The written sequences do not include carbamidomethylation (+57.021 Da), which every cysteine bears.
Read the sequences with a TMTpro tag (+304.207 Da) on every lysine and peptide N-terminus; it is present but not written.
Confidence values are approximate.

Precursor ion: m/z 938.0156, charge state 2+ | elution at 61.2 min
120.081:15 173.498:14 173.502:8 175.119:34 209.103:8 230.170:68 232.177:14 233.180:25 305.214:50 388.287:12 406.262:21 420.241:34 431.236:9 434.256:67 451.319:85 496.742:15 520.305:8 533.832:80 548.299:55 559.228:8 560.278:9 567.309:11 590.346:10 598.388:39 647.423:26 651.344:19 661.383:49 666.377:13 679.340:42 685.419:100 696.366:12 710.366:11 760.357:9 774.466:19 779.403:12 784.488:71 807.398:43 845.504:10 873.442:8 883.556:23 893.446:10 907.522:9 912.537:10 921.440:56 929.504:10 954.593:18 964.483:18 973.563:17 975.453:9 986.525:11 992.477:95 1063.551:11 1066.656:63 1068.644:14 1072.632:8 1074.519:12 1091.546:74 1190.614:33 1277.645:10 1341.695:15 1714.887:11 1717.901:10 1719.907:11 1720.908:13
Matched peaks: 451.319 y1, 598.388 y2, 685.419 y3, 784.488 y4, 883.556 y5, 954.593 y6, 1068.644 y7, 434.256 b1, 548.299 b2, 679.340 b3, 807.398 b4, 921.440 b5, 992.477 b6, 1091.546 b7, 1190.614 b8, 1277.645 b9, 975.453 b6-NH3, 1074.519 b7-NH3, 406.262 a1, 520.305 a2, 651.344 a3, 779.403 a4, 893.446 a5, 964.483 a6, 1063.551 a7, 929.504 prec-NH3++, 120.081 imm. F, 305.214 cleaved tag
Top candidate: ENMQNAVVSFK (very strong)
Modified residues: only the fixed ones; Monoisotopic mass: 1874.0217 Da; Share of listed intensity explained: 60%; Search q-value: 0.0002; Species: Rattus norvegicus; Measured neutral mass: 1874.017 Da; Order not fixed by the main ion series: none

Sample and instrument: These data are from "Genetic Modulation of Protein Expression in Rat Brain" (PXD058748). The sample analysed here came from Rattus norvegicus. The sample: material: whole brain. Cleavage enzyme: trypsin. The peptide ions were fragmented by HCD; the mass spectrometer was Orbitrap Fusion.